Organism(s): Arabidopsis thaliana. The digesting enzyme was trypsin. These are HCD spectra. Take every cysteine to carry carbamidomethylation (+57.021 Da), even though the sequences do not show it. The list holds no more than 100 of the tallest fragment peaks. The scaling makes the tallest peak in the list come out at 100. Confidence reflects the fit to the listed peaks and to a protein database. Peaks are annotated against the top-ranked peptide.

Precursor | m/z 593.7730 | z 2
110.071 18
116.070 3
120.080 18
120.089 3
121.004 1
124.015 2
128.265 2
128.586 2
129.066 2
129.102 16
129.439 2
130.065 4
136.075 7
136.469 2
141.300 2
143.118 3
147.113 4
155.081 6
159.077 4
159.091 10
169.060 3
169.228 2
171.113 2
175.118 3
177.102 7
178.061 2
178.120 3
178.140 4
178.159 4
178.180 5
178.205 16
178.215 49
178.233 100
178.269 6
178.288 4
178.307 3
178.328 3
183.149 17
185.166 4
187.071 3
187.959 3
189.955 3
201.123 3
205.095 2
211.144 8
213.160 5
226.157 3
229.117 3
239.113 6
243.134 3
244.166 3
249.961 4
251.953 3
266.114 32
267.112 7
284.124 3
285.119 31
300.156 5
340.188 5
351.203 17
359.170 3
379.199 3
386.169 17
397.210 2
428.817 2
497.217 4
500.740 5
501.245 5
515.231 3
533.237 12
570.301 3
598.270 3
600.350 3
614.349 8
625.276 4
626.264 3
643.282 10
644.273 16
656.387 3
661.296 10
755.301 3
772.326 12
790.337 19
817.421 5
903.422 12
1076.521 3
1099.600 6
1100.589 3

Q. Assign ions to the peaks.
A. 285.119 is y2 +HE, 386.169 is y3 +T, 533.237 is y4 +F, 661.296 is y5 +Q, 790.337 is y6 +E, 903.422 is y7 +L, 500.740 is y8^2 +P, 187.071 is b2 +EG, 284.124 is b3 +P, 397.210 is b4 +L, 267.112 is y2-18, 515.231 is y4-18, 643.282 is y5-18, 644.273 is y5-17, 772.326 is y6-18, 169.060 is b2-18, 266.114 is b3-18, 379.199 is b4-18, 159.077 is a2, 340.188 is PLE internal, 110.071 is immonium H, 120.080 is immonium F, 501.245 is y8^2 M+1

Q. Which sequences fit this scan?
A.
  EGPLEQFTHE (99%)

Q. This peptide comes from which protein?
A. Ribosome assembly factor mrt4 (RDP1, Q94AK8), residues 140 to 149; number of other genes with the same peptide: 2.